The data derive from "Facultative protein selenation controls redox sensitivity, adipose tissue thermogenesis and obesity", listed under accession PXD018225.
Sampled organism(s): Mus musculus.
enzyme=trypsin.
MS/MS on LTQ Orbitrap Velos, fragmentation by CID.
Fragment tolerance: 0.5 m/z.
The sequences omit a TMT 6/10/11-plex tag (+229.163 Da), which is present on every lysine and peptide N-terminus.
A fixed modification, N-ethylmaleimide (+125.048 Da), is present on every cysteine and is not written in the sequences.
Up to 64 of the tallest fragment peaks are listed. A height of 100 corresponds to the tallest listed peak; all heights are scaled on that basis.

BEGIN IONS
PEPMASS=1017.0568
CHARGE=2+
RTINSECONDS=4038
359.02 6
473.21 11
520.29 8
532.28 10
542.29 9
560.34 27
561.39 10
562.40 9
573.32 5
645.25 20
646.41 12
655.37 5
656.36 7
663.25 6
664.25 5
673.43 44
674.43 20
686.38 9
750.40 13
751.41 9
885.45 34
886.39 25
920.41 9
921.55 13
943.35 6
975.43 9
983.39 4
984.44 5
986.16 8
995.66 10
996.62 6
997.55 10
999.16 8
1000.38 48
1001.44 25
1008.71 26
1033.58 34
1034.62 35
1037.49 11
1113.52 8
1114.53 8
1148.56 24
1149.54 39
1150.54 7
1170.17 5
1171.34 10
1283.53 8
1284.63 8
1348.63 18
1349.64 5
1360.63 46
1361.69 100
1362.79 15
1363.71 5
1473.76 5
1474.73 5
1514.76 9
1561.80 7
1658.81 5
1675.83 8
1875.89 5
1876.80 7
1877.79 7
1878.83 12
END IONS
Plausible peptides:
* ENSIPDDIGISTWK (99%)
Mods: only the fixed ones; Molecular formula: C85[13C]8H147N19[15N]2O29; Monoisotopic mass: 2032.0883 Da; Matched intensity: 46%; Cleavages seen: 8 of 13; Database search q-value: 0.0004; From protein: All trans-polyprenyl-diphosphate synthase PDSS2 (Pdss2, Q33DR3); Position in protein: 237-250; Species: Mus musculus; Measured neutral mass: 2032.099 Da; Residues whose order the peaks leave open: E1-N2, P5-D6, G9-I10, T12-K14
Marked peaks: b(7) (1000.38), y(10) (1360.63), b(4) (673.43), y(7) (1033.58), b(6) (885.45), b(3) (560.34), b(7) 13C (1001.44), y(8) (1148.56), a(4) (645.25), b(4) 13C (674.43), y(4) (750.40), b(2) (473.21), b(3) 13C (561.39), a(3) (532.28), b(3)-H2O (542.29), y(6) (920.41), b(10) (1283.53), b(8) (1113.52), b(10) 13C (1284.63), b(4)-NH3 (656.36), y(3) (663.25), b(4)-H2O (655.37), y(11) (1473.76), b(7)-NH3 (983.39)